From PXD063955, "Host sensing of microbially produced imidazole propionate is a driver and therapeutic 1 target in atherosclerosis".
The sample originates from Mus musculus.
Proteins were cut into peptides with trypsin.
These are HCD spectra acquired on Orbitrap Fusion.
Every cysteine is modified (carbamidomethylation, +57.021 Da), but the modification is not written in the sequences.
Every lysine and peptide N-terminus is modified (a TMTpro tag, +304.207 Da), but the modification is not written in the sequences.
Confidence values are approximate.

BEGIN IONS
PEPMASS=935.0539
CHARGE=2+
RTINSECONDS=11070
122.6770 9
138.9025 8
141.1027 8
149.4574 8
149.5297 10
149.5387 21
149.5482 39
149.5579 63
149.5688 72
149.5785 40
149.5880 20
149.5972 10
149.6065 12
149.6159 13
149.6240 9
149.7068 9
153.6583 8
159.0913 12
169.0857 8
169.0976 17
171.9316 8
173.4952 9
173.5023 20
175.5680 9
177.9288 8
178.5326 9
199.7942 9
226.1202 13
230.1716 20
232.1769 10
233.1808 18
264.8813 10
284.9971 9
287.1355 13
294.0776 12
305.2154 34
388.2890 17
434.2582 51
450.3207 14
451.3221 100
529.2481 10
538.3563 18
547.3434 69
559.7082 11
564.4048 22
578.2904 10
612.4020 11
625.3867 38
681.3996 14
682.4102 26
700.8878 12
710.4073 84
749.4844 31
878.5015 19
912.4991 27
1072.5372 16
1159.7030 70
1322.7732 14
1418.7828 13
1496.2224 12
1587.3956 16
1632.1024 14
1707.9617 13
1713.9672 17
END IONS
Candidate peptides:
1. ELYPALEGQLK [99%]
PTMs: only the fixed ones
Monoisotopic mass: 1868.0904 Da
Error: +1.5 ppm
Bonds covered: 7 of 10
Protein match: UDP-glucose:glycoprotein glucosyltransferase 1 (Uggt1, Q6P5E4)
Position in protein: 292-302
Organism: Mus musculus
Order not shown by the fragments: P4-A5, L6-E7, G8-Q9
Explained peaks:
451.3221  y1
710.4073  b3
1159.7030  y8
547.3434  b2
434.2582  b1
305.2154  tag ion
749.4844  y4
682.4102  a3
564.4048  y2
878.5015  b5
1322.7732  y9
1418.7828  b10